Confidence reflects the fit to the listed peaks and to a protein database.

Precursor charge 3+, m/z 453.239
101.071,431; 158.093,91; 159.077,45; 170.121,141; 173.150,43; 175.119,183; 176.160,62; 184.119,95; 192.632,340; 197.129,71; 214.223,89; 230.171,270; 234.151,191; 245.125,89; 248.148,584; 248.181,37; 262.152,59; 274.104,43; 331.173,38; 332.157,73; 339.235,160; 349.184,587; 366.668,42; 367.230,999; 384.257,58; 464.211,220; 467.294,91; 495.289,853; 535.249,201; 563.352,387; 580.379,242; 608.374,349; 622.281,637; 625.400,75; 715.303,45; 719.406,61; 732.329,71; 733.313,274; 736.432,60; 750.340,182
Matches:
- [TMT6plex]-HQLQSADSSR (99%)
Modifications: a TMT 6/10/11-plex tag on the N-terminus | Formula: C52[13C]4H93N18[15N]O20 | Theoretical neutral mass: 1356.6949 Da | Bond coverage: 9 of 9 | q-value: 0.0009 | Protein's organism: Homo sapiens | Measured neutral mass: 1356.695 Da | Residues whose order the peaks leave open: none
What each peak is:
175.119	y1 +R
262.152	y2 +S
349.184	y3 +S
464.211	y4 +D
535.249	y5 +A
622.281	y6 +S
750.340	y7 +Q
367.230	b1 +[TMT6plex]-H
184.119	b1(2+)
495.289	b2 +Q
248.148	b2(2+)
608.374	b3 +L
736.432	b4 +Q
158.093	y1-NH3
245.125	y2-NH3
331.173	y3-H2O
332.157	y3-NH3
732.329	y7-H2O
733.313	y7-NH3
366.668	y7-H2O(2+)
719.406	b4-NH3
339.235	a1
467.294	a2
580.379	a3
159.077	int SA
274.104	int SAD
101.071	Q immonium
230.171	tag ion

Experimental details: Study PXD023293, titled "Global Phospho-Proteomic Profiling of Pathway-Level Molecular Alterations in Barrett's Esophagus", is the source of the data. The biological material was derived from Homo sapiens. Conditions of this sample: material: esophageal biopsy; multiplexed: Barrett's esophagus, paired adjacent normal and non-Barrett's control biopsies. The proteins had been digested by trypsin. Mass spectrometer: Q Exactive HF-X. Peaks come from MaxQuant's processed lists, in which most multiply charged fragments are given as 1+.